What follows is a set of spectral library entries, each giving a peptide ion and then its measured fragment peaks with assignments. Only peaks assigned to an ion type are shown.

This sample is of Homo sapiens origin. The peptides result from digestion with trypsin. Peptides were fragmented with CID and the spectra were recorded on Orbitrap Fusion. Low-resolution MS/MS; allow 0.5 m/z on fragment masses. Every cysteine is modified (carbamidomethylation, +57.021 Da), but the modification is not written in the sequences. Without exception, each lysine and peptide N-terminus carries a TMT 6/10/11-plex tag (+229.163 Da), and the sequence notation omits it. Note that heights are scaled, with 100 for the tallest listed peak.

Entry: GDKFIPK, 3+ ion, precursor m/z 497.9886
{376.31, 15} "y1"
{377.23, 5} "y1 iso1"
{380.24, 19} "b3^2"
{402.22, 35} "b2"
{403.20, 8} "b2 iso1"
{454.00, 83} "b4^2"
{473.32, 85} "y2"
{474.36, 23} "y2 iso1"
{510.65, 70} "b5^2"
{546.07, 100} "y5^2"
{586.52, 12} "y3"
Reliability: 98%

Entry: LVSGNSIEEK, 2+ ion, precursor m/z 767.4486
{315.20, 20} "a1"
{343.23, 54} "b1"
{376.28, 37} "y1"
{442.35, 49} "b2"
{505.30, 35} "y2"
{529.38, 21} "b3"
{586.37, 12} "b4"
{634.28, 34} "y3"
{635.44, 9} "y3 iso1"
{683.36, 13} "b5-NH3"
{700.49, 36} "b5"
{747.28, 22} "y4"
{758.69, 100} "precursor-H2O^2"
{787.25, 18} "b6"
{834.33, 20} "y5"
{882.36, 17} "b7-H2O"
{900.23, 17} "b7"
{948.27, 11} "y6"
{1005.24, 35} "y7"
{1006.20, 12} "y7 iso1"
{1092.24, 81} "y8"
{1093.28, 24} "y8 iso1"
{1158.31, 35} "b9"
{1159.41, 11} "b9 iso1"
{1191.25, 63} "y9"
Reliability: 99%

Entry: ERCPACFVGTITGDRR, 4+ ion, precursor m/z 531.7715
{166.16, 30} "y2^2"
{175.13, 5} "y1"
{438.44, 6} "y8^2"
{485.25, 5} "y4-H2O"
{488.08, 15} "y9^2"
{502.31, 12} "b6^2"
{561.67, 14} "y10^2"
{587.23, 12} "y5-NH3"
{625.55, 21} "b8^2"
{650.77, 14} "b15^3"
{654.10, 27} "b9^2"
{704.58, 49} "b10^2"
{725.66, 19} "y13^2"
{761.14, 11} "b11^2"
{897.70, 100} "b14^2"
Reliability: 99%

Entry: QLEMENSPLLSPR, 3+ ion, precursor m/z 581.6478
{272.21, 13} "y2"
{341.79, 61} "y6^2"
{359.18, 36} "y3"
{376.25, 42} "y7-H2O^2"
{385.39, 10} "y7^2"
{472.31, 22} "y4"
{522.42, 62} "b7-H2O^2"
{531.46, 100} "b7^2"
{563.45, 11} "y10-H2O^2"
{568.36, 7} "y5-NH3"
{572.57, 55} "y10^2"
{600.29, 18} "b3"
{636.29, 34} "b9^2"
{682.29, 68} "y6"
{693.02, 41} "b10^2"
{731.49, 26} "b4"
{736.58, 23} "b11^2"
Reliability: 99%